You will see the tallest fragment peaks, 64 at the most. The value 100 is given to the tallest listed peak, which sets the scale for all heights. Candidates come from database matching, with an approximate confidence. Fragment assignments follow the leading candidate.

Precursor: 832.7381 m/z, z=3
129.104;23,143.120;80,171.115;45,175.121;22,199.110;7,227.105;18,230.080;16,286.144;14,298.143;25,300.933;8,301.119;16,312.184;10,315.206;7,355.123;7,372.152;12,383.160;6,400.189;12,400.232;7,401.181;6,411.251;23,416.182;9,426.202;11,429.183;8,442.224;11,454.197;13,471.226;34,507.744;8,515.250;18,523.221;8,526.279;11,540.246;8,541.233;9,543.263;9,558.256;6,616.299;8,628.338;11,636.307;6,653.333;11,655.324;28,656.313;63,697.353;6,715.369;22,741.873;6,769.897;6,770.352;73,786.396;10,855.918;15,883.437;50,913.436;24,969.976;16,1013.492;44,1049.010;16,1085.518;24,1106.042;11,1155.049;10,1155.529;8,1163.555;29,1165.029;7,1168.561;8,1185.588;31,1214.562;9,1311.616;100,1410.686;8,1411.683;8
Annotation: 175.121 -> y1 +R; 312.184 -> y2 +H; 411.251 -> y3 +V; 526.279 -> y4 +D; 655.324 -> y5 +E; 770.352 -> y6 +D; 883.437 -> y7 +I; 442.224 -> y7^2; 507.744 -> y8^2 +M; 1085.518 -> y9 +A; 543.263 -> y9^2; 1214.562 -> y10 +E; 1311.616 -> y11 +P; 656.313 -> y11^2; 1410.686 -> y12 +V; 769.897 -> y13^2 +K; 855.918 -> y15^2 +GD; 913.436 -> y16^2 +D; 969.976 -> y17^2 +I; 1013.492 -> y18^2 +S; 1049.010 -> y19^2 +A; 1106.042 -> y20^2 +N; 1163.555 -> y21^2 +D; 171.115 -> b2 +AV; 286.144 -> b3 +D; 400.189 -> b4 +N; 471.226 -> b5 +A; 558.256 -> b6 +S; 1185.588 -> b12; 1411.683 -> b14 +PE; 741.873 -> b15^2 +A; 383.160 -> b4-17; 454.197 -> b5-17; 540.246 -> b6-18; 541.233 -> b6-17; 653.333 -> b7-18; 1168.561 -> b12-17; 143.120 -> a2; 199.110 -> internal PE-28; 227.105 -> internal PE; 230.080 -> internal DN; 298.143 -> internal PEA; 301.119 -> internal DNA; 416.182 -> internal DGDK; 429.183 -> internal PEAM
Putative peptide: AVDNASIDGDKVPEAMIDEDVHR [near certain, 99%]
Modified residues: none
Chemical formula: C103H166N30O40S
Matched intensity: 84%
Bond coverage: 20 of 22
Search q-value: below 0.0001
Precursor neutral mass: 2495.192 Da
Order not shown by the fragments: A1-V2, G9-D10

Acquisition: Recorded for this sample: material: bacterial cells; medium: meat simulation medium; time: exponential growth phase. Peptides were generated by digestion with trypsin. For these measurements the instrument was Q Exactive HF-X and fragmentation was done by HCD.